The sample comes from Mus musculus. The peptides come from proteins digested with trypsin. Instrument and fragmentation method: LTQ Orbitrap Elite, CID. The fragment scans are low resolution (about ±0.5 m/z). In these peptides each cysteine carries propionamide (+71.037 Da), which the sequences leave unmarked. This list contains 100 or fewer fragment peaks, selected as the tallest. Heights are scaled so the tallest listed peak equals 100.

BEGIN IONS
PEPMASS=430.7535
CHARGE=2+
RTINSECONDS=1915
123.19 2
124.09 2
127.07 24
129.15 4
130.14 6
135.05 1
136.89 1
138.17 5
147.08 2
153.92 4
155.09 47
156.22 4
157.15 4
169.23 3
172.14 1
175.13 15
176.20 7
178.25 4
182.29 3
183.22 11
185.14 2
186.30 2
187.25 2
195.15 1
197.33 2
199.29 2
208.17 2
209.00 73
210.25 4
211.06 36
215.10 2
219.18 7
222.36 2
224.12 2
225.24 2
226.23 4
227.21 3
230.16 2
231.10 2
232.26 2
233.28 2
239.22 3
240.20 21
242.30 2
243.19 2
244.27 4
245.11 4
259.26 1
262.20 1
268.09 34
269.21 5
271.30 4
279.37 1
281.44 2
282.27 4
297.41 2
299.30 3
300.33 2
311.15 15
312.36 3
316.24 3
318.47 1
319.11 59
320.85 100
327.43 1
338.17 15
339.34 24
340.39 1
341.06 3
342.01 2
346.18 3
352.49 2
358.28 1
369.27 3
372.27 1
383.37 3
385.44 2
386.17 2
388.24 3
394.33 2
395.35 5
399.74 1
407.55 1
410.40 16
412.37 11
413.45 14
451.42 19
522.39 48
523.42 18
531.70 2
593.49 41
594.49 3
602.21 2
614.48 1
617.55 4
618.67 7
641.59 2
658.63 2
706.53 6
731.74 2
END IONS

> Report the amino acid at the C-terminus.
R, that is, arginine.

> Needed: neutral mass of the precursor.
Neutral mass = 2 × (m/z − 1.00728) = 859.492 Da.

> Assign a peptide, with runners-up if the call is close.
GPIAALYR (0.99)

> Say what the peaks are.
m/z 127.07: a2
m/z 155.09: b2
m/z 175.13: y1
m/z 240.20: a3
m/z 268.09: b3
m/z 338.17: y2
m/z 339.34: b4
m/z 410.40: b5
m/z 451.42: y3
m/z 522.39: y4
m/z 593.49: y5
m/z 594.49: y5 isotope
m/z 706.53: y6